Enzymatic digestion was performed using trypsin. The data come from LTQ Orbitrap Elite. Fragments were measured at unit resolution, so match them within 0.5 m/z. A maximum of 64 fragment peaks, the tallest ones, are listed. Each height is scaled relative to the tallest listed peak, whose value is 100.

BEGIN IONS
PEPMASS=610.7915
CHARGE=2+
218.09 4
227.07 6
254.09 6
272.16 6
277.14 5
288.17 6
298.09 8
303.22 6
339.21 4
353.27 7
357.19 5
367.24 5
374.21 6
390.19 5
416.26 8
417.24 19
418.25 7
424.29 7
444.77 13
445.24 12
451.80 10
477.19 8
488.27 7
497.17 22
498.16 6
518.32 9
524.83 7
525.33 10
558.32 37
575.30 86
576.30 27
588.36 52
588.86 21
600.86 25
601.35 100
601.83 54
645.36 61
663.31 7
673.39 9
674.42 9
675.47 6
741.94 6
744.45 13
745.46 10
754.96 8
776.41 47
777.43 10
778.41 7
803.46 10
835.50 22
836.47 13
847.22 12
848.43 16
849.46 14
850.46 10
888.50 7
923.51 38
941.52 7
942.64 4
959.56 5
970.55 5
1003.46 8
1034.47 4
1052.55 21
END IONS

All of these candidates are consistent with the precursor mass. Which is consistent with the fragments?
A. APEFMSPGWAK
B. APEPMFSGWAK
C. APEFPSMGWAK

A = APEFMSPGWAK. How many b and y ions match? 12 for A, 7 for B and 8 for C.

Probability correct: 0.99
Ions assigned: y(2) 218.09, y(5) 558.32, y(6) 645.36, y(7) 776.41, y(8) 923.51, y(9) 1052.55, y(10)^2 575.30, b(3) 298.09, b(4) 445.24, b(5) 576.30, b(6) 663.31, b(9) 1003.46, y(9)-18 1034.47, a(4) 417.24, parent-18^2 601.35, y(7) 13C 777.43